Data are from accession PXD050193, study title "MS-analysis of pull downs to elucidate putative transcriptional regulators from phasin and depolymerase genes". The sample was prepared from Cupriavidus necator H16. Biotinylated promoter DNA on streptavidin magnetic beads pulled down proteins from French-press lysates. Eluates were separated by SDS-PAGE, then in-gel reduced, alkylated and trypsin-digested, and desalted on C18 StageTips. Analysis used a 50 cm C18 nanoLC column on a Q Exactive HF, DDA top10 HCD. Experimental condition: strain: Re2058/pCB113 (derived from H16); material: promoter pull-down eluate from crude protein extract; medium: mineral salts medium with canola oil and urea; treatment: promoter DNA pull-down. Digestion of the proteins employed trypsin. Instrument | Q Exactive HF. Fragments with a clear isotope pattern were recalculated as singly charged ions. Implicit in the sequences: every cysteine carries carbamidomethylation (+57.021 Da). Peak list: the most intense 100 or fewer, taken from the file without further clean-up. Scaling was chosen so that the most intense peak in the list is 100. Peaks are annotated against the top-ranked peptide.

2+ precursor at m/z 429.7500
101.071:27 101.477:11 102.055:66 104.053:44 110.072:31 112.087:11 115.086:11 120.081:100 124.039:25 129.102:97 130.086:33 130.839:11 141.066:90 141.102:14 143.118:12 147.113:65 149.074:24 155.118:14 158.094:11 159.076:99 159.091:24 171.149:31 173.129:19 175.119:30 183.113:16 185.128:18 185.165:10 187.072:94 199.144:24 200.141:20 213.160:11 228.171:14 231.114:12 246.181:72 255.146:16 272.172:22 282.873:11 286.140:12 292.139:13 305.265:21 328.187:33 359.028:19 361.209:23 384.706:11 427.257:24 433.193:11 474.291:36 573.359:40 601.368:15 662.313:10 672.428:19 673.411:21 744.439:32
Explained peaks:
159.08: a2
129.10: y1-H2O
187.07: b2
246.18: y2
102.06: imm. E
147.11: y1
573.36: y5
474.29: y4
130.09: y1-NH3
328.19: int EVV
427.26: int VVID
361.21: y3
672.43: y6
228.17: y2-H2O
286.14: b3
Ranked matches:
#1 GEVVIDVK (99%)
Mods: none
Chemical formula: C38H67N9O13
Theoretical neutral mass: 857.4858 Da
Explained intensity: 46%
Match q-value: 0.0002
Measured neutral mass: 857.485 Da
Residues whose order the peaks leave open: G1-E2